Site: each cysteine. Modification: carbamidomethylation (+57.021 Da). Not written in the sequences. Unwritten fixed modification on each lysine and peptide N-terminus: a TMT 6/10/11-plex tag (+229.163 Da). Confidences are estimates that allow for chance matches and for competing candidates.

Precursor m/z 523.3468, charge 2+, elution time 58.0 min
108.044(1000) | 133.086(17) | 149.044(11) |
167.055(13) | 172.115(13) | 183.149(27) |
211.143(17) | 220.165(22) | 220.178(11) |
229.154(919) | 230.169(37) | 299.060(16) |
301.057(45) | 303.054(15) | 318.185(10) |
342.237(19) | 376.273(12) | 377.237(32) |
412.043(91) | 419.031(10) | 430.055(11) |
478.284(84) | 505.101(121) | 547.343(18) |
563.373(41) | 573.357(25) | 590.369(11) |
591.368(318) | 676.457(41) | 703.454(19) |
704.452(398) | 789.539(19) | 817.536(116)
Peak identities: y2 +PL 229.154, y3 +L 342.237, b1 +F 377.237, b2 +T 478.284, b3 +L 591.368, b4 +I 704.452, b5 +L 817.536, y2-H2O 211.143, b3-H2O 573.357, a3 563.373, a4 676.457, a5 789.539, tag ion 230.169
Shortlist:
- FTLILPL, probability 95%
Monoisotopic mass: 1044.6786 Da
Precursor mass error: +0.4 ppm
Share of listed intensity explained: 58%
Backbone bonds with an ion: 5 of 6
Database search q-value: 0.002
Protein match: Chemotaxis protein CheA (E8L03_05850, A0ABX6ND03)
Taxon: Oceanidesulfovibrio marinus
Termini: one end was not made by the enzyme

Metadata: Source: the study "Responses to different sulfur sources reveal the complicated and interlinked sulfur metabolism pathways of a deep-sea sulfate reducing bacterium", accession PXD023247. In terms of species, the sample is from Oceanidesulfovibrio marinus. The sample: run type: fraction series; strain: CS1; material: cells. Protease used: trypsin. Which instrument and fragmentation? Q Exactive Plus and HCD.